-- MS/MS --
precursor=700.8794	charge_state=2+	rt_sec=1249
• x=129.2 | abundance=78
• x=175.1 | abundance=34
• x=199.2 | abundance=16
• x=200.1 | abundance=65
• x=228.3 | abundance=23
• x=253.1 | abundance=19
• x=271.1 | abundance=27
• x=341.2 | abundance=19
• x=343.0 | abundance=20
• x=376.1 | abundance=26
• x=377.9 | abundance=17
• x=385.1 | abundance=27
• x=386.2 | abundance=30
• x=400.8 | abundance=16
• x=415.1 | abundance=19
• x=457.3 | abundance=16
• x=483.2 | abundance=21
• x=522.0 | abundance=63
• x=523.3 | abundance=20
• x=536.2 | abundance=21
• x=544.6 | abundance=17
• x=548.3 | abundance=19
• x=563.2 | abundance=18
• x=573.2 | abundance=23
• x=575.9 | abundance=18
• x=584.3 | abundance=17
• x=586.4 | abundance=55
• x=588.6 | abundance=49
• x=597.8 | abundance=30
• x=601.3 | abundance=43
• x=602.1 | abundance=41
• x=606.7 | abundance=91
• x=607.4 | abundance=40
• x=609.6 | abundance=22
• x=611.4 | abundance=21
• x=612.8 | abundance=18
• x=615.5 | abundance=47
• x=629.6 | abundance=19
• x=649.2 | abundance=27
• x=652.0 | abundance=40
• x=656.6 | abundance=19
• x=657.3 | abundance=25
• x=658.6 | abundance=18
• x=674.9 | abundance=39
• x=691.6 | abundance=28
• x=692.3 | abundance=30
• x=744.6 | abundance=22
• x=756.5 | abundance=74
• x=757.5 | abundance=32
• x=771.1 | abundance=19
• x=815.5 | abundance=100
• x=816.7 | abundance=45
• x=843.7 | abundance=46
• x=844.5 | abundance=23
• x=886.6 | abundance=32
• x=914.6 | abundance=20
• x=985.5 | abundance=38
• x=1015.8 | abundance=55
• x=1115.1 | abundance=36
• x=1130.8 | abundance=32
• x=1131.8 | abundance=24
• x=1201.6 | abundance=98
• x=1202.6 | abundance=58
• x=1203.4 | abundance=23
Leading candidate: AKADEAAEAALGKR
Chance of being right: 0.99
Mods: none; Molecular formula: C58H101N19O21; Precursor error: +1.6 ppm; Share of listed intensity explained: 38%; Measured neutral mass: 1399.744 Da; Order not fixed by the main ion series: A1-K2, A10-K13
Fragment ions:
175.1: y1
200.1: b2
253.1: b3-H2O
271.1: b3
386.2: b4
544.6: y5
586.4: b6
601.3: y12 2+
615.5: y6
657.3: b7
692.3: precursor-H2O 2+
744.6: y7
815.5: y8
886.6: y9
1015.8: y10
1130.8: y11
1131.8: y11 isotope
1201.6: y12
1202.6: y12 isotope

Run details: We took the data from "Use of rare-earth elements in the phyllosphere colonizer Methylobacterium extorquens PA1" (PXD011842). In terms of species, the sample is from Methylorubrum extorquens PA1. Proteolysis: trypsin. Spectra from Orbitrap Fusion, fragmentation method HCD. Low-resolution MS/MS; allow 0.5 m/z on fragment masses.